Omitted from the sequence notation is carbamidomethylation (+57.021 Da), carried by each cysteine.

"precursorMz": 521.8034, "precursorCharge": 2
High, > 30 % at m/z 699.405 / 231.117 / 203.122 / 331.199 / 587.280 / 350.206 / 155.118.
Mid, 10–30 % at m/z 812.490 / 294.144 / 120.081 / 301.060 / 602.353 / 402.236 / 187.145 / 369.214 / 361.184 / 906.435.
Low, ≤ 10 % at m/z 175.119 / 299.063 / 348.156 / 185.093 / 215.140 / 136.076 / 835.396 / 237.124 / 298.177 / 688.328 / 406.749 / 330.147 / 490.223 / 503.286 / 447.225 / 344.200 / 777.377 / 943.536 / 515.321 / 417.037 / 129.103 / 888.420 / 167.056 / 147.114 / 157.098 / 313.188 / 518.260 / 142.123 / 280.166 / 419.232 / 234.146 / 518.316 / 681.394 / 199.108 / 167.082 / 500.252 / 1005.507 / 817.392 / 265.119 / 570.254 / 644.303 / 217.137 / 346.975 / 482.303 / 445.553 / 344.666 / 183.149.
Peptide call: VMLPSLAPSK, confident
Calculated monoisotopic mass: 1041.5893 Da
Bonds covered: 9 of 9
Source protein: GON-4-like protein (GON4L, Q3T8J9)
Organism: Homo sapiens
Observed mass: 1041.592 Da
Order not fixed by the main ion series: none
Peaks accounted for:
147.11 y1
234.15 y2
331.20 y3
402.24 y4
515.32 y5
602.35 y6
699.41 y7
350.21 y7^2+
812.49 y8
406.75 y8^2+
943.54 y9
231.12 b2
344.20 b3
129.10 y1-H2O
313.19 y3-H2O
681.39 y7-H2O
203.12 a2
157.10 int(PS-CO)
167.08 int(PS-H2O)
185.09 int(PS)
280.17 int(LPS-H2O)
298.18 int(LPS)
369.21 int(PSLA)

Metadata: Organism: Homo sapiens. Enzyme: trypsin. Precursors were fragmented using HCD.